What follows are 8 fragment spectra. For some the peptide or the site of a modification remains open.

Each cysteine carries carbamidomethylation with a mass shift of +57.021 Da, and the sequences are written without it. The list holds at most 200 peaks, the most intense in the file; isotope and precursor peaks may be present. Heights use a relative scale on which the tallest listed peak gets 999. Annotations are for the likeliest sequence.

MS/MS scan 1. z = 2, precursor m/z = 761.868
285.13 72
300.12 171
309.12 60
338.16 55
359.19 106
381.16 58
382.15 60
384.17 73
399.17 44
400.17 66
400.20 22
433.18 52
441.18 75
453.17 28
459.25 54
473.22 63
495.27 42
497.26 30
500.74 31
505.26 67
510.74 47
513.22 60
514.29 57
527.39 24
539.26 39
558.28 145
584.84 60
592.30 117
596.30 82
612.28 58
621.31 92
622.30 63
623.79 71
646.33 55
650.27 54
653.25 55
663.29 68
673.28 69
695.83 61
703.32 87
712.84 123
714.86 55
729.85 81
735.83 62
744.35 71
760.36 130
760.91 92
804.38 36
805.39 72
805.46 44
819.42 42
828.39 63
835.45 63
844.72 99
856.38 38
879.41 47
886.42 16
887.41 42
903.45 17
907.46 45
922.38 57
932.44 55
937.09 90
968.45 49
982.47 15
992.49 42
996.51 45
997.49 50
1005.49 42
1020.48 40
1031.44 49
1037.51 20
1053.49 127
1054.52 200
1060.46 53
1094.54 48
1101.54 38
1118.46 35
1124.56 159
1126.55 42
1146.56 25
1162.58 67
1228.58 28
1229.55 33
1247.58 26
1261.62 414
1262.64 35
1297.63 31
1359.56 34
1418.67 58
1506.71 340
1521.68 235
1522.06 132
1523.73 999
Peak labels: 505.26 -> y4, 592.30 -> y5, 996.51 -> y8, 1124.56 -> y10, 1261.62 -> y11, 399.17 -> b3, 1146.56 -> b10, 1247.58 -> b11, 359.19 -> y3-H2O, 703.32 -> y6-NH3, 622.30 -> y11-H2O++, 695.83 -> y12-H2O++, 381.16 -> b3-H2O, 382.15 -> b3-NH3, 673.28 -> b6-NH3, 500.74 -> b9-H2O++, 1229.55 -> b11-H2O
Likeliest peptide: NFHAGYLQSQTEK 0.99
Modifications: none | Calculated monoisotopic mass: 1521.7212 Da | Bonds covered: 7 of 12 | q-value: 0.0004 | Protein match: Uncharacterized protein C1orf185 homolog (Q9CPZ3) | Position in protein: 77-89

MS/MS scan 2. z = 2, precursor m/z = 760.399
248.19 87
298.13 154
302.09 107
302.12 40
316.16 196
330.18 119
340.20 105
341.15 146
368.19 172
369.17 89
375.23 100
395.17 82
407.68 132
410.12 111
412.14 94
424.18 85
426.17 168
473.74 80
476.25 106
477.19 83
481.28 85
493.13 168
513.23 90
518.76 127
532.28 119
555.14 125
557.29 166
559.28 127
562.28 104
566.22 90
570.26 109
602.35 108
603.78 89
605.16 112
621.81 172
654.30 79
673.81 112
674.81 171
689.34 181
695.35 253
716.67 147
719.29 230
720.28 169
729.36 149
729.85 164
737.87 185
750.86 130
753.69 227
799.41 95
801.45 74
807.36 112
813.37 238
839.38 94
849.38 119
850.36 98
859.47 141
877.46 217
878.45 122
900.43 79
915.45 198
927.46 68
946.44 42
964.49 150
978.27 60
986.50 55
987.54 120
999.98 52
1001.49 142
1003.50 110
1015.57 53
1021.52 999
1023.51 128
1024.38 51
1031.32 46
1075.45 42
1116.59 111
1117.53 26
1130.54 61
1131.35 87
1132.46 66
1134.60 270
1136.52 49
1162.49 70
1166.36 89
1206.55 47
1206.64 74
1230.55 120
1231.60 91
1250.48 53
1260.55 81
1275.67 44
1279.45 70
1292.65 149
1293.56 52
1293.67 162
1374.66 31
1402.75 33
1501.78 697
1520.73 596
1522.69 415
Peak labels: 602.35 -> y6, 877.46 -> y9, 964.49 -> y10, 1021.52 -> y11, 1134.60 -> y12, 1292.65 -> y14, 473.74 -> y10-H2O++, 1003.50 -> y11-H2O, 1116.59 -> y12-H2O, 559.28 -> y12-NH3++, 1275.67 -> y14-NH3, 298.13 -> b3-NH3, 368.19 -> b4-H2O, 369.17 -> b4-NH3, 481.28 -> b5-H2O, 799.41 -> b9-H2O, 900.43 -> b10-H2O
Likeliest peptide: QVSALGSSSTGPTSLK 0.90
Modifications: none | Calculated monoisotopic mass: 1518.7890 Da | Bonds covered: 6 of 15 | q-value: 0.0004 | Protein match: Dynein regulatory complex subunit 5 (Tcte1, A6H639) | Position in protein: 24-39

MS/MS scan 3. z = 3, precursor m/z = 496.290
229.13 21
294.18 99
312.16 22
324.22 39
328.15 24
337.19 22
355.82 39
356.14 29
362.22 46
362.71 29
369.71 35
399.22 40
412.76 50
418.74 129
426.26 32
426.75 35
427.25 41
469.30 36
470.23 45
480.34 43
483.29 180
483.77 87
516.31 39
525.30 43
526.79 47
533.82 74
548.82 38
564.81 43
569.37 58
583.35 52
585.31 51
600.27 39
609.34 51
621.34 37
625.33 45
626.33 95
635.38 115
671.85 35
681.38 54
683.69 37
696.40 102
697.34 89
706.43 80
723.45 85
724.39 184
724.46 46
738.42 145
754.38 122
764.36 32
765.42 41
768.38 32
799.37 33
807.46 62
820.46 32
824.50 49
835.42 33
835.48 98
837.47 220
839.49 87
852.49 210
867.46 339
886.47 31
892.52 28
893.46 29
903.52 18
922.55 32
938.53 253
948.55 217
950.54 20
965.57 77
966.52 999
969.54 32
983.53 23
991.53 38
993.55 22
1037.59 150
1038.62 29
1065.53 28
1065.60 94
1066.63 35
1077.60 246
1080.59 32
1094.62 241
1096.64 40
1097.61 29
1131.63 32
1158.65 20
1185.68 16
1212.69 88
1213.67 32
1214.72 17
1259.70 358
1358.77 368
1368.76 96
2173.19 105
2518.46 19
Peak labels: 294.18 -> y2, 635.38 -> y5, 893.46 -> y7, 1259.70 -> y10, 1358.77 -> y11, 723.45 -> b6, 852.49 -> b7, 426.75 -> b7++, 965.57 -> b8, 483.29 -> b8++, 1094.62 -> b9, 564.81 -> y9-H2O++, 621.34 -> y10-H2O++, 324.22 -> b3-NH3, 706.43 -> b6-NH3, 835.48 -> b7-NH3, 948.55 -> b8-NH3, 1077.60 -> b9-NH3, 824.50 -> a7, 1066.63 -> a9, 697.34 -> internal-PEELEV
Likeliest peptide: KVLRPEELEVFK 0.99
Modifications: none | Calculated monoisotopic mass: 1485.8555 Da | Bonds covered: 8 of 11 | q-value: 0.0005 | Protein match: Bifunctional methylenetetrahydrofolate dehydrogenase/cyclohydrolase, mitochondrial (Mthfd2, P18155) | Position in protein: 330-341

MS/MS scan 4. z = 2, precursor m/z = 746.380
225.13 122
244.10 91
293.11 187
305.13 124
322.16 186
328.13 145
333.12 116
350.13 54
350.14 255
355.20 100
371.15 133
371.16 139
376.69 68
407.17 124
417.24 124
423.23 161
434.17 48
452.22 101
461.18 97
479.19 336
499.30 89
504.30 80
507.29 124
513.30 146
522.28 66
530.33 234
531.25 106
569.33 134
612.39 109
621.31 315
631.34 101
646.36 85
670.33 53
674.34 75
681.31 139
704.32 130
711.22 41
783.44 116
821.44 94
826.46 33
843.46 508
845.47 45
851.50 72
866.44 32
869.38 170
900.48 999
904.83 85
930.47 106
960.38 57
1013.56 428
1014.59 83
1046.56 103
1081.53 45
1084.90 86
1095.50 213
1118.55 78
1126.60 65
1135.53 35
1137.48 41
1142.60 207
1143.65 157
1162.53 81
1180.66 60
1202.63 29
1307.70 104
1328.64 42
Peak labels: 417.24 -> y3, 530.33 -> y4, 843.46 -> y7, 900.48 -> y8, 1013.56 -> y9, 507.29 -> y9++, 1142.60 -> y10, 350.14 -> b2, 479.19 -> b3, 513.30 -> y4-NH3, 461.18 -> b3-H2O, 322.16 -> a2, 293.11 -> internal-YE, 371.16 -> internal-GPTD
Likeliest peptide: WYEIGPTDLLER 0.99
Modifications: none | Calculated monoisotopic mass: 1490.7405 Da | Bonds covered: 6 of 11 | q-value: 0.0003 | Protein match: Cilia- and flagella-associated protein 95 (Cfap95, Q9CQC3) | Position in protein: 18-29

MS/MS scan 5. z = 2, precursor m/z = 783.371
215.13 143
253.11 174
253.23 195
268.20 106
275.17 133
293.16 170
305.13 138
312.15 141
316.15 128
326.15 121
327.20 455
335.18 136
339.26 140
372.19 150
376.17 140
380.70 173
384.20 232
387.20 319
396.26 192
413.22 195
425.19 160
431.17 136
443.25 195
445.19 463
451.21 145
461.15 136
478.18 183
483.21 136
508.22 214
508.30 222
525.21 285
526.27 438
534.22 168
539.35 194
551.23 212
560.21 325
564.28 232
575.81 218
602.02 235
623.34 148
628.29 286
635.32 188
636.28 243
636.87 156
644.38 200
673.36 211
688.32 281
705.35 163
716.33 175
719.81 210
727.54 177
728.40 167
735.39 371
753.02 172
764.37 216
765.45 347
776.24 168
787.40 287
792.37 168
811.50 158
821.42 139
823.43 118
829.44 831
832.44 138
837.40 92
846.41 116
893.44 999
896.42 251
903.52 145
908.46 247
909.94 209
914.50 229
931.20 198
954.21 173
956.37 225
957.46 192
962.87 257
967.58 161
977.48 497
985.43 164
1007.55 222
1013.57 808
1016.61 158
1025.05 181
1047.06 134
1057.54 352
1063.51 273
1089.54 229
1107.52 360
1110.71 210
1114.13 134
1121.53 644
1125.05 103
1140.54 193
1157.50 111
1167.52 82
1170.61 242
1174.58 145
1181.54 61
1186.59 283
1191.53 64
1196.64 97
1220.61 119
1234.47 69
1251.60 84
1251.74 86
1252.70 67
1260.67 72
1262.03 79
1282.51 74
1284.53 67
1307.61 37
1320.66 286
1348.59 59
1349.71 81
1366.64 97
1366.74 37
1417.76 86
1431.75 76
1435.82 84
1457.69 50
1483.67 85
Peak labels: 564.28 -> y4, 893.44 -> y7, 1121.53 -> y9, 316.15 -> b3, 445.19 -> b4, 560.21 -> b5, 305.13 -> y2-NH3, 387.20 -> y3-CH4SO, 829.44 -> y7-CH4SO, 1057.54 -> y9-CH4SO
Likeliest peptide: SDLEDITDLIEM(+15.99)R 0.90
Modifications: oxidation on M12 | Calculated monoisotopic mass: 1564.7291 Da | Bonds covered: 5 of 12 | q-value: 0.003 | Protein match: Dynein axonemal heavy chain 17 (Dnah17, Q69Z23) | Position in protein: 951-963

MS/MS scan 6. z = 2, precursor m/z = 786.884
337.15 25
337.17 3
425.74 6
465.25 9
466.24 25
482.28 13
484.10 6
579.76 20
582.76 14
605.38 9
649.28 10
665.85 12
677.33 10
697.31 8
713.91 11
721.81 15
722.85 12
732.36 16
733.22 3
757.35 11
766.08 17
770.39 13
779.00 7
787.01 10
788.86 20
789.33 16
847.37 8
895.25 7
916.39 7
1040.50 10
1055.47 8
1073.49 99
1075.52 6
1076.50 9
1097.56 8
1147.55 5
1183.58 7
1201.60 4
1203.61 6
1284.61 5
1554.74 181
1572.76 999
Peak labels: 732.36 -> y8, 847.37 -> y9, 1073.49 -> y11, 1201.60 -> y12, 1284.61 -> b12, 1055.47 -> y11-H2O, 1183.58 -> y12-H2O, 482.28 -> b4-H2O, 1572.76 -> precursor
Likeliest peptide: ENKKPEDEGIGSGGR 0.60

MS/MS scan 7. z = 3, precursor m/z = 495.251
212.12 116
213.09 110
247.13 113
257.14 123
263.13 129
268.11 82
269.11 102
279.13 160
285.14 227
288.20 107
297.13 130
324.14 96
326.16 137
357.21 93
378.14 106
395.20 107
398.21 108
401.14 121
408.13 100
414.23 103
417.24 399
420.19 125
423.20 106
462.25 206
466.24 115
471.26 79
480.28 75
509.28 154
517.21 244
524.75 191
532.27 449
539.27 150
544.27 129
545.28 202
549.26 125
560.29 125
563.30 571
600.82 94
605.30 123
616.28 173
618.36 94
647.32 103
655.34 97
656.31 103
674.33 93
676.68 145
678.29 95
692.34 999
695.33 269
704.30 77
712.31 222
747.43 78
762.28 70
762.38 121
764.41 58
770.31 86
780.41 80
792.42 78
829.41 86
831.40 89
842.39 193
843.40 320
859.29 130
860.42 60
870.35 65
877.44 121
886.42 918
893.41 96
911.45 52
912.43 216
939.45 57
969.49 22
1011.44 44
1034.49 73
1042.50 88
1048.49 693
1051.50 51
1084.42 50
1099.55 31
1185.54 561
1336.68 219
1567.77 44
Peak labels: 462.25 -> y4, 563.30 -> y5, 692.34 -> y6, 829.41 -> y7, 886.42 -> y8, 1336.68 -> y12, 285.14 -> b2, 655.34 -> b6, 792.42 -> b7, 545.28 -> y5-H2O, 674.33 -> y6-H2O, 257.14 -> a2, 395.20 -> internal-TVGH, 423.20 -> internal-VGHE
Likeliest peptide: FHITVGHETVMGR 0.99
Modifications: none | Calculated monoisotopic mass: 1482.7402 Da | Bonds covered: 7 of 12 | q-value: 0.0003 | Protein match: Selenocysteine-specific elongation factor (Eefsec, Q9JHW4) | Position in protein: 321-333

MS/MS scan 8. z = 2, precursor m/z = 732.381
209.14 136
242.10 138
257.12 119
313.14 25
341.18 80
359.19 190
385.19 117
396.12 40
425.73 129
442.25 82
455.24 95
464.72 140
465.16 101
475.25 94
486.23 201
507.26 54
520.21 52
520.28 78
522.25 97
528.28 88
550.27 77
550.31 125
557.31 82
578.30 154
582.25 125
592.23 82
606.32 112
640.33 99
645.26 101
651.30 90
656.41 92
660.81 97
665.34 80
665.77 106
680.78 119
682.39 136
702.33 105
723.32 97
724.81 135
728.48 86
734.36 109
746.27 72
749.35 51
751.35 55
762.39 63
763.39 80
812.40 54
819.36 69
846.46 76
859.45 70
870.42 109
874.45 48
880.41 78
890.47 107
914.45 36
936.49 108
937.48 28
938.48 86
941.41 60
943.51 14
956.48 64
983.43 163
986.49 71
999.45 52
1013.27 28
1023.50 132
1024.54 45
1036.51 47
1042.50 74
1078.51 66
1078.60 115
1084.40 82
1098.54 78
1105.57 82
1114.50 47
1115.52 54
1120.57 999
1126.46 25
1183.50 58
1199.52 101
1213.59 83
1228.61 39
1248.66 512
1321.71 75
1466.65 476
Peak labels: 359.19 -> y3, 522.25 -> y4, 936.49 -> y8, 1023.50 -> y9, 1120.57 -> y10, 1248.66 -> y11, 528.28 -> b5, 1105.57 -> b10, 341.18 -> y3-H2O, 812.40 -> b8-NH3, 486.23 -> internal-PSPFG, 578.30 -> internal-PFGIY
Likeliest peptide: SQKPSPFGIYPDK 0.99
Modifications: none | Calculated monoisotopic mass: 1462.7456 Da | Bonds covered: 6 of 12 | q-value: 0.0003 | Protein match: Fibrous sheath-interacting protein 2 (Fsip2, A2ARZ3) | Position in protein: 4306-4318

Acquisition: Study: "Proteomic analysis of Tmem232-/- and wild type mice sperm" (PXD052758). Organism of origin: Mus musculus. The study asks how loss of the transmembrane protein TMEM232 causes immotile, malformed sperm and male infertility in mice. Sperm from caudal epididymides of three Tmem232 knockout and three wild-type adult mice were compared by TMT-labelled quantitative proteomics. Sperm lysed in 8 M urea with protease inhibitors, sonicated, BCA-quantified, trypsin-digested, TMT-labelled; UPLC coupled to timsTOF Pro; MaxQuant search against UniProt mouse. enzyme=trypsin. Spectrometer: timsTOF Pro. Charge deconvolution was applied to those fragments whose charge was readable.